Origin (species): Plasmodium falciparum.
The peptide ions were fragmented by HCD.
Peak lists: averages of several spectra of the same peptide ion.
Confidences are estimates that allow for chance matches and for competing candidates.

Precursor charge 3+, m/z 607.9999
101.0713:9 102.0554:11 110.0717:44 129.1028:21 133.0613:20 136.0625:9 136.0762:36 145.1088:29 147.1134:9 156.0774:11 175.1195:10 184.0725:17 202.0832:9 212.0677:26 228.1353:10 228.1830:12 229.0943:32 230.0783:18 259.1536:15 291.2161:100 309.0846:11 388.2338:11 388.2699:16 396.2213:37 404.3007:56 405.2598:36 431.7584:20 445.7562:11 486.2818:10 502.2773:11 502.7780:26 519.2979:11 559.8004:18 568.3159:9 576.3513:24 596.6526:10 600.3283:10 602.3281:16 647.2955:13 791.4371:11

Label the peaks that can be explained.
{"291.2161": "y1 +K[iTRAQ4plex]", "404.3007": "y2 +I", "576.3513": "y4 +GD", "791.4371": "b4", "396.2213": "b4²⁺", "445.7562": "b5²⁺ +V", "502.7780": "b6²⁺ +N", "559.8004": "b7²⁺ +N", "602.3281": "precursor-NH3³⁺", "101.0713": "imm. Q", "102.0554": "imm. E", "145.1088": "cleaved tag"}

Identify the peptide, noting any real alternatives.
[iTRAQ4plex]-MK[iTRAQ4plex]ENVNNQGDIK[iTRAQ4plex] (secure, 99%)

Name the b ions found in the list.
b4, b5, b6 and b7.

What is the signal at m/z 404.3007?
m/z 404.3007 = y2; the last 2 residues (IK), charge 1+.